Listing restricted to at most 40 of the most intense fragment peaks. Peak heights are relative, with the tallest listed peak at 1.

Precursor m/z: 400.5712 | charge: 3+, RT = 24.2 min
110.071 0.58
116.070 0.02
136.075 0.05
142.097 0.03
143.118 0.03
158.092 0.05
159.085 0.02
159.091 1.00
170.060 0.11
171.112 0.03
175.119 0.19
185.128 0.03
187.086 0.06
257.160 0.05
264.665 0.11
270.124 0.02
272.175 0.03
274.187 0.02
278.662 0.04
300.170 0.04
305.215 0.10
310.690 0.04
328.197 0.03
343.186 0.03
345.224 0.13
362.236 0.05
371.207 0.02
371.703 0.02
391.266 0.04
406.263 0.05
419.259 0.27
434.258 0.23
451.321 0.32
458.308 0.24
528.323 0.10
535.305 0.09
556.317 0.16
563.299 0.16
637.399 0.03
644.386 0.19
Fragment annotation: immonium H (110.07), int AV-CO (143.12), y1-NH3 (158.09), immonium W (159.09), int AV (171.11), y1 (175.12), int LA (185.13), y2-NH3 (257.16), int WL-CO (272.18), y2 (274.19), b3++ (278.66), int WL (300.17), cleaved tag (305.22), y3-NH3 (328.20), y3 (345.22), b1 (362.24), int WLA (371.21), b4++ (371.70), a2 (391.27), b2 (419.26), y4 (458.31), a3 (528.32), b3 (556.32), y5 (644.39)
Candidate: [TMTpro]-GGHWLAVR
Match probability: 0.99
Other contenders: none
Theoretical neutral mass: 1198.6896 Da | Share of listed intensity explained: 71% | Cleavages seen: 7 of 7 | Protein match: Tight junction protein ZO-3 (TJP3, O95049) | Protein positions: 519-526 | Species: Homo sapiens | Residues whose order the peaks leave open: none

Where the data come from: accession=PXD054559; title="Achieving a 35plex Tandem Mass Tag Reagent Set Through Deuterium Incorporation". This one is from Homo sapiens. Conditions of this sample: material: cells. Digest: trypsin. The peptide ions were fragmented by HCD.